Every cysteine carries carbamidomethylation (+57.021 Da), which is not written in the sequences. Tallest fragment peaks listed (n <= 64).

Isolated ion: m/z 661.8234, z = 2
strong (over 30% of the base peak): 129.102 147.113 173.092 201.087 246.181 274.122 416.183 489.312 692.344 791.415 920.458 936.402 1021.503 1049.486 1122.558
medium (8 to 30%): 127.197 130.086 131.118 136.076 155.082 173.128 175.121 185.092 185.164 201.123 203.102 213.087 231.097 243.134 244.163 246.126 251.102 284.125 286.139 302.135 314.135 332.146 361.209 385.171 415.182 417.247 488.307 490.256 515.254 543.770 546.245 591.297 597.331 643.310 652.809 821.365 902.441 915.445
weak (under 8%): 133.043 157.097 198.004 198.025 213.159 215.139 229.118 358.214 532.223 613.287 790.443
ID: AETTEVTTEN(+0.98)VK
How sure: secure, 99%
PTMs: deamidation on N10; Elemental formula: C54H91N13O25; Theoretical neutral mass: 1321.6249 Da; Backbone bonds with an ion: 10 of 11; Precursor neutral mass: 1321.632 Da; Order not fixed by the main ion series: A1-E2
Labelled peaks:
ion	m/z
y1-H2O	129.102
y1-NH3	130.086
y1	147.113
a2	173.092
internal VT-CO	173.128
internal TT-H2O	185.092
b2	201.087
internal VT	201.123
internal TT	203.102
internal ET-H2O	213.087
internal EV	229.118
internal ET	231.097
y2	246.181
b3-H2O	284.125
b3	302.135
internal ETT-H2O	314.135
internal ETT	332.146
y3	361.209
b4-H2O	385.171
y4	490.256
b5	532.223
y5	591.297
b6-H2O	613.287
precursor-H2O^2	652.809
y6	692.344
y7	791.415
y8-H2O	902.441
y8	920.458
y9	1021.503
y10	1122.558

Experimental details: Digestion: trypsin. Precursor fragmentation: HCD.